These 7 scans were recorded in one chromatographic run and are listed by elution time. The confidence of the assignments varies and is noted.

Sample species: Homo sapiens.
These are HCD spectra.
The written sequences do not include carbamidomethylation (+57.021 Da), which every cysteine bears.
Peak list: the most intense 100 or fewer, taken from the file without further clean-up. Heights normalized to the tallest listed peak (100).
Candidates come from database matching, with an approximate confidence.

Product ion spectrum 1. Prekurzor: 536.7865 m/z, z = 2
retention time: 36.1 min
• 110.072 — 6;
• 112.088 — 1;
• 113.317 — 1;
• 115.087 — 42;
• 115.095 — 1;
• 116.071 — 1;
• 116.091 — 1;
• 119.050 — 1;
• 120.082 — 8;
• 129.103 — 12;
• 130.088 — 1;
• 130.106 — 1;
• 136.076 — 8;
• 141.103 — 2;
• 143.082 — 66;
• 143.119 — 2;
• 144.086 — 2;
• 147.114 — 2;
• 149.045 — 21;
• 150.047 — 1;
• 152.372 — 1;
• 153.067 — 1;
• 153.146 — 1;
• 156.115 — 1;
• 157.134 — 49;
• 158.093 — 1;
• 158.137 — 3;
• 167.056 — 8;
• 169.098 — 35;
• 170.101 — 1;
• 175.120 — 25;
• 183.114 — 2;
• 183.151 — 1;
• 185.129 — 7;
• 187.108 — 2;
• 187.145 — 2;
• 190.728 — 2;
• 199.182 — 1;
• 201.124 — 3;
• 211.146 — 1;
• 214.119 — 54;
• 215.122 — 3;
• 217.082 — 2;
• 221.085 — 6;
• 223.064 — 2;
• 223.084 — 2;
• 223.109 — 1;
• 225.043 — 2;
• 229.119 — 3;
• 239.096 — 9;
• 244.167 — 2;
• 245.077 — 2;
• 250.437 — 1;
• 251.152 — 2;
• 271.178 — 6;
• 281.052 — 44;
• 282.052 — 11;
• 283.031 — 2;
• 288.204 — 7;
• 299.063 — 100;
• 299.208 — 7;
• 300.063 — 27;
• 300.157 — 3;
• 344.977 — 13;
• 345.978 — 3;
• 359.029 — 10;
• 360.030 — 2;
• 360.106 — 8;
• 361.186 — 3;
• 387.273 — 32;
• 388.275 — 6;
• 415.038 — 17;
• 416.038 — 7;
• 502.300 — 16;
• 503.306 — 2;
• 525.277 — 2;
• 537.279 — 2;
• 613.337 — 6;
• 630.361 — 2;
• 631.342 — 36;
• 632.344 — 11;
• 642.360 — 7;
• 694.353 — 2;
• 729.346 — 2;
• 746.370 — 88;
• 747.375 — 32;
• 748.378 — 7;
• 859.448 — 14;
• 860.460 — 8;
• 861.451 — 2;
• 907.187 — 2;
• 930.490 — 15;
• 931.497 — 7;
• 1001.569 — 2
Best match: AAAIDEDVLR
Estimated confidence: 99%
Intensity explained: 56% | From protein: RING-type E3 ubiquitin-protein ligase PPIL2 (PPIL2, Q13356) | Order taken from the database: none
Fragment matches: immonium R-NH3 112.088, a2 115.087, a2+i 116.091, b2 143.082, b2+i 144.086, int(AI-CO) 157.134, y1-NH3 158.093, int(AI-CO)+i 158.137, y1 175.120, int(AI) 185.129, int(ID-CO) 201.124, b3 214.119, b3+i 215.122, int(DE-CO) 217.082, int(ID) 229.119, int(DE) 245.077, y2-NH3 271.178, y2 288.204, int(AID) 300.157, int(DED) 360.106, y3 387.273, y3+i 388.275, y4 502.300, y4+i 503.306, y5-H2O 613.337, y5 631.342, y5+i 632.344, y6-NH3 729.346, y6 746.370, y6+i 747.375, y6+2i 748.378, y7 859.448, y8 930.490, y8+i 931.497

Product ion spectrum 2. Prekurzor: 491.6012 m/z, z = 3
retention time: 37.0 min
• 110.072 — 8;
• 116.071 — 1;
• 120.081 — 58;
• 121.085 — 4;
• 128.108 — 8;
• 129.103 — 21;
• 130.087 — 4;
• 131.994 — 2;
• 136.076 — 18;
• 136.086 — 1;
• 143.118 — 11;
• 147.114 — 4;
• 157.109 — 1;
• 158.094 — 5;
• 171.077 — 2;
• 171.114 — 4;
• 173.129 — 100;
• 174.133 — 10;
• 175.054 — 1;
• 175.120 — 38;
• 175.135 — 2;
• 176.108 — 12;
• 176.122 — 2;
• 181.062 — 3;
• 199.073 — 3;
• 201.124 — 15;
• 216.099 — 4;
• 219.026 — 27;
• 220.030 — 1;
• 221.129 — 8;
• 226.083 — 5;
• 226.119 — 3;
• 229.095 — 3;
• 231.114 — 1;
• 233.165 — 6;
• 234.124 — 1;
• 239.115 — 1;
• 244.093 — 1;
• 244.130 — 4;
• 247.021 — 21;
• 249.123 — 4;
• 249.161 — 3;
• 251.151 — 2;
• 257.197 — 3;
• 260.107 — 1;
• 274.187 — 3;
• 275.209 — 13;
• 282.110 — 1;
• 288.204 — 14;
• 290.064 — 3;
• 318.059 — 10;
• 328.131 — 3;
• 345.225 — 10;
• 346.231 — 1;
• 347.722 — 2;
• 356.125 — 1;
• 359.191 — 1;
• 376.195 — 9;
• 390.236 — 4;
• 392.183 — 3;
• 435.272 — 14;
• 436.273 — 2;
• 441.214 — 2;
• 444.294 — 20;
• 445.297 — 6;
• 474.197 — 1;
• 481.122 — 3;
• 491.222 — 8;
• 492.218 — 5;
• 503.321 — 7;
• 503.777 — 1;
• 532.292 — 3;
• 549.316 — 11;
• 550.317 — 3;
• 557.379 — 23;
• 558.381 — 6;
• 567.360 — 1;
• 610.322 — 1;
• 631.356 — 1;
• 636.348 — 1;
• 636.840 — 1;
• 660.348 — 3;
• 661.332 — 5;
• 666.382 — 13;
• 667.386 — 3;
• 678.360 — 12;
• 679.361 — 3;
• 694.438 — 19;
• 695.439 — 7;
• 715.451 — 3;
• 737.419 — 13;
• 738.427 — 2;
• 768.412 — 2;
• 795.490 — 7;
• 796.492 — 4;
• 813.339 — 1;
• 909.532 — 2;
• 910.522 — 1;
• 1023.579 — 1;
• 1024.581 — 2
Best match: TVFTN[Deamidated]NTHIVAVR
Estimated confidence: 65%
Could also be: TVFTNN[Deamidated]THIVAVR (prob. 30%)
Localization is not certain.
From protein: RING-type E3 ubiquitin-protein ligase PPIL2 (PPIL2, Q13356)
Fragment matches, assuming the first: immonium H 110.072, immonium F 120.081, immonium F+i 121.085, int(VA-CO) 143.118, y1-H2O 157.109, y1-NH3 158.094, int(VA) 171.114, a2 173.129, a2+i 174.133, y1 175.120, a2+2i 175.135, y1+i 176.122, b2 201.124, int(NT) 216.099, int(FT-CO) 221.129, int(FT-H2O) 231.114, int(TH) 239.115, int(FT) 249.123, int(HI) 251.151, y2 274.187, y3 345.225, y3+i 346.231, y6^2 347.722, y4 444.294, y4+i 445.297, y9-H2O^2 503.777, y5 557.379, y5+i 558.381, y11^2 636.840, y6 694.438, y6+i 695.439, y7 795.490, y7+i 796.492, y8 909.532

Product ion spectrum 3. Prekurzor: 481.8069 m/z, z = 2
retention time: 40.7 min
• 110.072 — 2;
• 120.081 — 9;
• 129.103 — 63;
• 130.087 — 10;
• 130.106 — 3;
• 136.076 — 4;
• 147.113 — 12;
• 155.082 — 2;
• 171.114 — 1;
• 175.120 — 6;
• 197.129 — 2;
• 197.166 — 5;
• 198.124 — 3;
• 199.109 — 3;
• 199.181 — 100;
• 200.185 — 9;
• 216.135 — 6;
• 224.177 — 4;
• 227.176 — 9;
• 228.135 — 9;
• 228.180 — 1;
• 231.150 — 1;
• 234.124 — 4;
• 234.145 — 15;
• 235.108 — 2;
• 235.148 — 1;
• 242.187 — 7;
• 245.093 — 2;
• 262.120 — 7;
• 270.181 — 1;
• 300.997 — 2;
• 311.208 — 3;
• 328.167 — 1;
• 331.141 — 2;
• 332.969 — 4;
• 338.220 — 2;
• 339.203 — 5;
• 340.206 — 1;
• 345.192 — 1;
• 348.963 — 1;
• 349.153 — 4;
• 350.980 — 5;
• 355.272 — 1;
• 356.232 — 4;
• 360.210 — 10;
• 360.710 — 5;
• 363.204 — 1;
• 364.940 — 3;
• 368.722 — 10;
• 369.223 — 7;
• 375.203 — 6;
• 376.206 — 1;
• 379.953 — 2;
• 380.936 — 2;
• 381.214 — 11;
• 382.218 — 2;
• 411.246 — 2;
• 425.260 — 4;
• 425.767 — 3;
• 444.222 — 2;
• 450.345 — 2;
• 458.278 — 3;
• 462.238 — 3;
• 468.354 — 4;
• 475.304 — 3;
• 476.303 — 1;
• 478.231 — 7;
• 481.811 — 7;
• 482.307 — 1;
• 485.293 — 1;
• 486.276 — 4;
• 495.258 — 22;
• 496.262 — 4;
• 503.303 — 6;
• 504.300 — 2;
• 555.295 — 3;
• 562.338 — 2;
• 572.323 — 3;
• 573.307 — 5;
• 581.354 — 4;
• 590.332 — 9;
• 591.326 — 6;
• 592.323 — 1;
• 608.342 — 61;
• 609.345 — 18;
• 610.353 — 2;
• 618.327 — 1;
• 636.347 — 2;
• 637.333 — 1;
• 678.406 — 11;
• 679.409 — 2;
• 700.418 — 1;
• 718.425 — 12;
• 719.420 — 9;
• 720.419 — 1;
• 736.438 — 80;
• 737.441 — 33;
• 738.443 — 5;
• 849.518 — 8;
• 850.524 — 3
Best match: LIKLNFSK
Estimated confidence: 99%
Intensity explained: 80% | From protein: RING-type E3 ubiquitin-protein ligase PPIL2 (PPIL2, Q13356) | Order taken from the database: none
Fragment matches: immonium F 120.081, y1-H2O 129.103, y1-NH3 130.087, y1-H2O+i 130.106, y1 147.113, a2 199.181, a2+i 200.185, y2-H2O 216.135, b2 227.176, int(LN) 228.135, b2+i 228.180, int(NF-CO) 234.124, y2 234.145, int(FS) 235.108, y2+i 235.148, int(IK) 242.187, int(NF) 262.120, int(NFS-H2O) 331.141, int(NFS) 349.153, b3 355.272, b6-H2O^2 356.232, y6-NH3^2 360.210, y6-NH3^2+i 360.710, y3-H2O 363.204, y6^2 368.722, y6^2+i 369.223, int(LNF) 375.203, int(LNF)+i 376.206, y3 381.214, y3+i 382.218, y7^2 425.260, b4-H2O 450.345, int(LNFS) 462.238, b4 468.354, y4-NH3 478.231, y4 495.258, y4+i 496.262, int(KLNF) 503.303, y5-H2O 590.332, y5 608.342, y5+i 609.345, y5+2i 610.353, y6-H2O 718.425, y6 736.438, y6+i 737.441, y6+2i 738.443, y7 849.518, y7+i 850.524

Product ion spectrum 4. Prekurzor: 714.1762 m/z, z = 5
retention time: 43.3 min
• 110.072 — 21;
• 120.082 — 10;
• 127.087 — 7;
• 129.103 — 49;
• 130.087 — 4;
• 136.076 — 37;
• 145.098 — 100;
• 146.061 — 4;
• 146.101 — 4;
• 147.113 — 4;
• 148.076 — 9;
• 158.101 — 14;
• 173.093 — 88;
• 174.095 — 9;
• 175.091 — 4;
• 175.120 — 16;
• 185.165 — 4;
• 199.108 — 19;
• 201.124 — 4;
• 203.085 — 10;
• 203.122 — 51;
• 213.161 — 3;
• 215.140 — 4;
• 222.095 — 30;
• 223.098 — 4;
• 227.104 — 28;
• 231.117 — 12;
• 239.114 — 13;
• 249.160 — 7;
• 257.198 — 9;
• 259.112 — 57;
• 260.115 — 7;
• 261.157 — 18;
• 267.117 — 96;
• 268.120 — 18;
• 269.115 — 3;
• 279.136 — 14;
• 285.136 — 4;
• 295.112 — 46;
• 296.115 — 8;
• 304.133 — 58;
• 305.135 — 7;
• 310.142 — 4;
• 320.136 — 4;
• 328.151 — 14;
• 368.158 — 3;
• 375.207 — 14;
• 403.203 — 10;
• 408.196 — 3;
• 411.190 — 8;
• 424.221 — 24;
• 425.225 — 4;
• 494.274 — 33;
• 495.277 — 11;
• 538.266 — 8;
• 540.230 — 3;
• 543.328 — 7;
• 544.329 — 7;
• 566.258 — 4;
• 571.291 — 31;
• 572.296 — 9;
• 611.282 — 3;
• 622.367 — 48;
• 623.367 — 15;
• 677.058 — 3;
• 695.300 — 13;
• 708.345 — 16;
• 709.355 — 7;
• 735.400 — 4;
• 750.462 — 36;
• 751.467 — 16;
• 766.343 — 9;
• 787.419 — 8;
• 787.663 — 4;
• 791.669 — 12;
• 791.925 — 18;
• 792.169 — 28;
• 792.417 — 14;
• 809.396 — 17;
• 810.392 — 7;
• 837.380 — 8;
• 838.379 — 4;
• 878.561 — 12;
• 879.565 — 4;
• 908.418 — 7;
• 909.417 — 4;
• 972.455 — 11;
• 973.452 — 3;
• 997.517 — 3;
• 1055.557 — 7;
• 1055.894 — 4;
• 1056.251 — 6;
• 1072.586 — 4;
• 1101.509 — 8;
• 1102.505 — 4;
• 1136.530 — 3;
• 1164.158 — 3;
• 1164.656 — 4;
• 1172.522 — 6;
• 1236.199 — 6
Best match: TAMVPETTHEAAAIDEDVLRYQFVKKKGYVR selected as M+1
Estimated confidence: 85%
Could also be: TAMVPETTHEAAAIDEDVLRYQ[Deamidated]FVKKKGYVR (prob. 5%)
The extra dalton could be deamidation or an isotope peak.
Intensity explained: 40% | From protein: RING-type E3 ubiquitin-protein ligase PPIL2 (PPIL2, Q13356) | Order taken from the database: T1-A2, P5-A12, A13-V24, G28-V30
Fragment matches, assuming the first: immonium H 110.072, immonium F 120.082, immonium Y 136.076, a2 145.098, a2+i 146.101, b2 173.093, b2+i 174.095, y1 175.120, b3 304.133, b3+i 305.135, int(PET-H2O) 310.142, int(PET) 328.151, int(THE) 368.158, a4 375.207, b4 403.203, y4 494.274, y4+i 495.277, int(YQFV) 538.266, int(PETTH) 566.258, b6-H2O 611.282, y5 622.367, y5+i 623.367, int(PETTHE) 695.300, y6 750.462, y6+i 751.467, y7 878.561, y7+i 879.565, y19^2 1164.158, y19^2+i 1164.656

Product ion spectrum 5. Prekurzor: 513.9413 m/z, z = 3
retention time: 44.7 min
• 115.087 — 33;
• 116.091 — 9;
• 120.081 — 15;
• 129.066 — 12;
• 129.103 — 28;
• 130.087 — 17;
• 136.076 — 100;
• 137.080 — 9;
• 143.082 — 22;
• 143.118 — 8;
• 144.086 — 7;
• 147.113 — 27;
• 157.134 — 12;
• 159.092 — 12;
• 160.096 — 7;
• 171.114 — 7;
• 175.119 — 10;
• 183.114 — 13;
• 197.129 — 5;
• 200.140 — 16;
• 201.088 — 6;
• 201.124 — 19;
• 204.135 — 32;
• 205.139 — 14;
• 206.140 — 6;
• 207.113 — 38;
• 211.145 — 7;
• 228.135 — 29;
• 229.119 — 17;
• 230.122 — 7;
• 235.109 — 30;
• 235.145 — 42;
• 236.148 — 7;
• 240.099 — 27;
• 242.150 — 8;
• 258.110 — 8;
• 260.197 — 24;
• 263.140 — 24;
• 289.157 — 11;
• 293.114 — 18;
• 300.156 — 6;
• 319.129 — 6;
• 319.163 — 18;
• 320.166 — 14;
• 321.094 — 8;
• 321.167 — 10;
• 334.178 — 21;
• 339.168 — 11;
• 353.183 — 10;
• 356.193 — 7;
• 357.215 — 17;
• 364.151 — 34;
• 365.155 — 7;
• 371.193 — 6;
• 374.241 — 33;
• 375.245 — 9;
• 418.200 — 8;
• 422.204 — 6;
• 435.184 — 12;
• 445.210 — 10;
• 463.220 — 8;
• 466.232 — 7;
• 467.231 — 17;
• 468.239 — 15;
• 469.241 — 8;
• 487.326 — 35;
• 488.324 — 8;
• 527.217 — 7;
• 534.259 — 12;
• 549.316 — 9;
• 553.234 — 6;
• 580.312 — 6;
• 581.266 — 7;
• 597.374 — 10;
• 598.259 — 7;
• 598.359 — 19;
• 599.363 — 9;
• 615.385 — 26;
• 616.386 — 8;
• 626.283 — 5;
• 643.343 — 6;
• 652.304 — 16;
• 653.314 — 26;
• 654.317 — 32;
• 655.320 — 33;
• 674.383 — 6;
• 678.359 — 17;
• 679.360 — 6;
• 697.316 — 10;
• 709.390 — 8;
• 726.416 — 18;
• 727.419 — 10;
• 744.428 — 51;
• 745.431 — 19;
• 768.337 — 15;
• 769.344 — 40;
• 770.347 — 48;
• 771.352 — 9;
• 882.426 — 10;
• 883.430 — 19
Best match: VYAYEAVEQLNIK
Estimated confidence: 99%
Intensity explained: 40% | From protein: RING-type E3 ubiquitin-protein ligase PPIL2 (PPIL2, Q13356) | Order taken from the database: V1-Y2, Y4-E5
Fragment matches: y1-H2O 129.103, y1-NH3 130.087, immonium Y 136.076, immonium Y+i 137.080, y1 147.113, a2 235.145, a2+i 236.148, y2 260.197, b2 263.140, int(EAV) 300.156, b3 334.178, int(EQL-H2O) 353.183, int(QLN) 356.193, y3-NH3 357.215, int(AYE) 364.151, int(AYE)+i 365.155, int(EQL) 371.193, y3 374.241, y3+i 375.245, int(YEAV) 463.220, y4 487.326, int(YAYE) 527.217, y5-NH3 598.359, y5-NH3+i 599.363, y5 615.385, y5+i 616.386, b5 626.283, b6 697.316, y6-H2O 726.416, y6-H2O+i 727.419, y6 744.428, y6+i 745.431

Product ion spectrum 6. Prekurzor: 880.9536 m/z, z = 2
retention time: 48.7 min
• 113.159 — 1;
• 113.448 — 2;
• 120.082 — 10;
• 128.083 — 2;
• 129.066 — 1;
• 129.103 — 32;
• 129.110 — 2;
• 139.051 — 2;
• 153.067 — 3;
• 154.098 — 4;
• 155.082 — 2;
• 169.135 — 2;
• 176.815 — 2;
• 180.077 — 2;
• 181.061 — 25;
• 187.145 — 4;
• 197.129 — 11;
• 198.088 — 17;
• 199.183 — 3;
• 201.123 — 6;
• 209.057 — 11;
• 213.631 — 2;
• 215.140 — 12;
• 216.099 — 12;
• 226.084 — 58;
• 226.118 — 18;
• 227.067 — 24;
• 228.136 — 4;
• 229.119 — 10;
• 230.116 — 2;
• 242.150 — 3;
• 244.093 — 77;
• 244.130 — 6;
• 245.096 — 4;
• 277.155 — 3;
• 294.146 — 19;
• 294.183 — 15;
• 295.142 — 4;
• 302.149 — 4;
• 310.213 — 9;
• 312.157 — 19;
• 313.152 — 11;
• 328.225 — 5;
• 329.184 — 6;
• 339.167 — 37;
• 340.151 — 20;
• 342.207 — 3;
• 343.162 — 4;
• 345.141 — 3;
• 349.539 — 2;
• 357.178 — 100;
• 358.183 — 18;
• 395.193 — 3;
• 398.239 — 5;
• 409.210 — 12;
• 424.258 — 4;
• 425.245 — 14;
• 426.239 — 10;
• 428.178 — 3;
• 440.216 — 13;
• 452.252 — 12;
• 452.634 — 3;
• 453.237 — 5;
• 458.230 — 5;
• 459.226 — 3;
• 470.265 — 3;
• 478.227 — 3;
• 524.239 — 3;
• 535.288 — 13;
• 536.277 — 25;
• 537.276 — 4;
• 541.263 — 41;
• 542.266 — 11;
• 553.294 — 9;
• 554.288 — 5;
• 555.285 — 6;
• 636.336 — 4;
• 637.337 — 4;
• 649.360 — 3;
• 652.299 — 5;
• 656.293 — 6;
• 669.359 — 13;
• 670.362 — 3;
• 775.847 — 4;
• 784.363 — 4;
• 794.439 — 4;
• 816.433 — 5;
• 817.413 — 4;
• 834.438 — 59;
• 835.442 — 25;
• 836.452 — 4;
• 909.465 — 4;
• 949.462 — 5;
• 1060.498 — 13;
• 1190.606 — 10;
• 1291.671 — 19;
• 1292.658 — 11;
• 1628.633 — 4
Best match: QDIITLQDPTNLDKF
Estimated confidence: 90%
Intensity explained: 70% | From protein: RING-type E3 ubiquitin-protein ligase PPIL2 (PPIL2, Q13356) | Order taken from the database: Q1-D2, L6-Q7, P9-T10, N11-L12, K14-F15
Fragment matches: immonium F 120.082, int(IT-CO) 187.145, int(IT-H2O) 197.129, int(DI-CO) 201.123, int(IT) 215.140, a2 216.099, b2-H2O 226.084, b2-NH3 227.067, int(NL) 228.136, int(DI) 229.119, int(LQ) 242.150, b2 244.093, int(DK) 244.130, b2+i 245.096, y2-NH3 277.155, y2 294.183, int(PTN-H2O) 295.142, int(IIT-H2O) 310.213, int(PTN) 313.152, int(IIT) 328.225, a3 329.184, b3-H2O 339.167, b3-NH3 340.151, int(NLD) 343.162, b3 357.178, b3+i 358.183, y3 409.210, int(PTNL) 426.239, int(DPTN) 428.178, b4-H2O 452.252, b4-NH3 453.237, b4 470.265, int(PTNLD) 541.263, int(PTNLD)+i 542.266, b5-H2O 553.294, b5-NH3 554.288, y5 636.336, int(PTNLDK) 669.359, int(PTNLDK)+i 670.362, b7-H2O 794.439, y7-H2O 816.433, y7-NH3 817.413, y7 834.438, y7+i 835.442, y7+2i 836.452, b8-H2O 909.465, y8 949.462, y9-NH3 1060.498, y10 1190.606, y11 1291.671

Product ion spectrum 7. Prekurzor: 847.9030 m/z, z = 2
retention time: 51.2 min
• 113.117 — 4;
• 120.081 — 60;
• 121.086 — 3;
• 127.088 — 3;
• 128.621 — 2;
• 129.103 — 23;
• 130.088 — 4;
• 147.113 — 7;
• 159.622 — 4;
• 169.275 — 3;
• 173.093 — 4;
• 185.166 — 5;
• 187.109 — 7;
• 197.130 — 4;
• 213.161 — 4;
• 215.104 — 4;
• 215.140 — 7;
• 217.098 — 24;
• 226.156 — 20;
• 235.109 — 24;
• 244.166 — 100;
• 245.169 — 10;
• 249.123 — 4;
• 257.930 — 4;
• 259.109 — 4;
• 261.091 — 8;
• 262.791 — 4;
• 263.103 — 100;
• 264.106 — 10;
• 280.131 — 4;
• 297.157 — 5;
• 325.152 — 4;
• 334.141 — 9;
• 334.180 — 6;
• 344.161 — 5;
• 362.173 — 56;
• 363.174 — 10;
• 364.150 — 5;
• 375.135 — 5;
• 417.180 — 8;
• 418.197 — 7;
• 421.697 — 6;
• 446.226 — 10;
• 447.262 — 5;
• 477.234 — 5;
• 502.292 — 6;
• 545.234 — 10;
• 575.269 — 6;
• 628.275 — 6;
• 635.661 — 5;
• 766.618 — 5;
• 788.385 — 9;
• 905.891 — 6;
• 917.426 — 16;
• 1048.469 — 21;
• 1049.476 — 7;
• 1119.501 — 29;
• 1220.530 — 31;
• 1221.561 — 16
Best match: FDVLTAMENVESDPK
Estimated confidence: 99%
Intensity explained: 75% | From protein: RING-type E3 ubiquitin-protein ligase PPIL2 (PPIL2, Q13356) | Order taken from the database: F1-D2, L4-T5, N9-V10, S12-D13
Fragment matches: immonium F 120.081, immonium F+i 121.086, y1-H2O 129.103, y1-NH3 130.088, y1 147.113, int(TA) 173.093, int(VL-CO) 185.166, int(DV-CO) 187.109, int(LT-H2O) 197.130, int(VL) 213.161, int(DV) 215.104, int(LT) 215.140, y2-H2O 226.156, a2 235.109, y2 244.166, y2+i 245.169, int(ME) 261.091, b2 263.103, b2+i 264.106, a3 334.180, b3-H2O 344.161, b3 362.173, b3+i 363.174, int(MEN) 375.135, y4 446.226, y5 575.269, y7 788.385, y8 917.426, y9 1048.469, y9+i 1049.476, y10 1119.501